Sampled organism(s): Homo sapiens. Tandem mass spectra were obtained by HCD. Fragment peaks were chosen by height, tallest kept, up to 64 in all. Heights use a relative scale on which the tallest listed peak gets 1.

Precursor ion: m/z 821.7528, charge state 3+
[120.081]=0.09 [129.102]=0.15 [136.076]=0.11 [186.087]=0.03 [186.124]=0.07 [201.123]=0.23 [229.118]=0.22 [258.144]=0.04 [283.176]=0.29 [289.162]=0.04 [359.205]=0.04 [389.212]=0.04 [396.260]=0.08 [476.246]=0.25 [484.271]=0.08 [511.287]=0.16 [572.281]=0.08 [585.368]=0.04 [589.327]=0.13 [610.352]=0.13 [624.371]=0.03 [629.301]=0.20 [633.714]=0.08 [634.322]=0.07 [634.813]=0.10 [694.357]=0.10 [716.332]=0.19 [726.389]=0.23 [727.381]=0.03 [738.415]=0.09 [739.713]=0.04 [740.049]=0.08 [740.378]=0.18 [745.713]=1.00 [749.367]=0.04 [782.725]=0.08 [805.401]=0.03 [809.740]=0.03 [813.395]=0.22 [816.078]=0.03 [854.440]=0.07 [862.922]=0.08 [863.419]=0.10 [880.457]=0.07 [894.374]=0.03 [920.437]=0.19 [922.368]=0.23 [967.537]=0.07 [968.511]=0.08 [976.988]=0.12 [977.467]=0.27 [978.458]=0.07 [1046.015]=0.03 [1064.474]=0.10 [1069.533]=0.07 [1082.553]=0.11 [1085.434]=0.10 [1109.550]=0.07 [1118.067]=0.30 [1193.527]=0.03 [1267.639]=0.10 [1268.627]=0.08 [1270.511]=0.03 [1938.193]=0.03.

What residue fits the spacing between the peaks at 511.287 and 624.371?
The distance between the peaks is 113.084, which fits the residue mass of leucine or isoleucine (L/I), 113.084.

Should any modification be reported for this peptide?
No, none to report.

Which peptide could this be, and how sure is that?
VEPGKLDVGATEGQDLQHISNQK
Confidence: 0.99

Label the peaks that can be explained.
y3 at 389.212, y4 at 476.246, y5 at 589.327, y6 at 726.389, y7 at 854.440, y8 at 967.537, y8^2 at 484.271, y9 at 1082.553, y11 at 1267.639, y11^2 at 634.322, y13^2 at 749.367, y15^2 at 813.395, y16^2 at 862.922, y17^2 at 920.437, y18^2 at 976.988, y20^2 at 1069.533, y21^2 at 1118.067, y21^3 at 745.713, b2 at 229.118, b5 at 511.287, b6 at 624.371, b16^2 at 805.401, y1-H2O at 129.102, y2-NH3 at 258.144, y21-NH3^2 at 1109.550, a2 at 201.123, precursor-NH3^3 at 816.078, int. PGK at 283.176, int. PGKL at 396.260, int. PGKLDV at 610.352, y16^2+i at 863.419